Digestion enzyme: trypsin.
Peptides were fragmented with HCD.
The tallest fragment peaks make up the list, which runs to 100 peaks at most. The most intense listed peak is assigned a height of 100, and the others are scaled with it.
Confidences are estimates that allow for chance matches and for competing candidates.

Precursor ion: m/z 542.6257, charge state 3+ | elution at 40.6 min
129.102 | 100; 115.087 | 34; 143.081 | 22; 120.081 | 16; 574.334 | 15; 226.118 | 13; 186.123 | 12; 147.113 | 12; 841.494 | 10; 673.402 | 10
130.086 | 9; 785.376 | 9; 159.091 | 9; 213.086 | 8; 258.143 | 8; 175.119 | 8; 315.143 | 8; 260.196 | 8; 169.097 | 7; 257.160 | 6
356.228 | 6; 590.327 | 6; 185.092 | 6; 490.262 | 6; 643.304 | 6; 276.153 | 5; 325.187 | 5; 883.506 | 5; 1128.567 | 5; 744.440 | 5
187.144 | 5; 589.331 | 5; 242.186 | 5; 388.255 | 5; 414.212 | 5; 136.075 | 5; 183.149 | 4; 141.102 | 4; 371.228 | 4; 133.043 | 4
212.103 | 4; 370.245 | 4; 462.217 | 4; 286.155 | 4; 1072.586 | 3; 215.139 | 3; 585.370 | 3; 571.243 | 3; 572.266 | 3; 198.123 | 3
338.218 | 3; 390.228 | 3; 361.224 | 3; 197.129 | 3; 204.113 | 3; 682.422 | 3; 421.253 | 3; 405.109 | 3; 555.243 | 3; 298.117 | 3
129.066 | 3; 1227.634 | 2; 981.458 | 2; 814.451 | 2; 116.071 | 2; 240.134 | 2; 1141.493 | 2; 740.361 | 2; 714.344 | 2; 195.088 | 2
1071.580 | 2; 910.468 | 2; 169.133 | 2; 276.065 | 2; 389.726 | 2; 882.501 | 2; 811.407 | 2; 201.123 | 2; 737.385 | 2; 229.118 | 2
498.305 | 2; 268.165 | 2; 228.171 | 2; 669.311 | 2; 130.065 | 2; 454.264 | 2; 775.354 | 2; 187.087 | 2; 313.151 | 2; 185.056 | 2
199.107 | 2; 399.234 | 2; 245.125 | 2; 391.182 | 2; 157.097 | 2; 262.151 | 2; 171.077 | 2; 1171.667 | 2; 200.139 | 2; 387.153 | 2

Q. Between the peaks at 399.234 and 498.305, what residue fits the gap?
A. Gap 99.071: valine (V), residue mass 99.068.

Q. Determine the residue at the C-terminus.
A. Residue: lysine (K).

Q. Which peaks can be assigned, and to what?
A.
147.113: y(1) +K
260.196: y(2) +L
388.255: y(3) +Q
574.334: y(4) +W
673.402: y(5) +V
744.440: y(6) +A
841.494: y(7) +P
421.253: y(7)++
1128.567: y(10) +GDD
1227.634: y(11) +V
143.081: b(2) +AA
399.234: b(5) +AGK
498.305: b(6) +V
785.376: b(9) +GDD
129.102: y(1)-H2O
130.086: y(1)-NH3
242.186: y(2)-H2O
370.245: y(3)-H2O
371.228: y(3)-NH3
115.087: a(2)
186.123: a(3)
257.160: internal-AGK
268.165: internal-PAV
356.228: internal-AGKV
387.153: internal-VGDD
414.212: internal-VWQ
159.091: imm(W)

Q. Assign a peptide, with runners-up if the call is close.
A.
* AAAGKVGDDPAVWQLK - 0.99

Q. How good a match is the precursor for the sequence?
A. That is an error of -1.3 ppm, since the calculated m/z is 542.6264.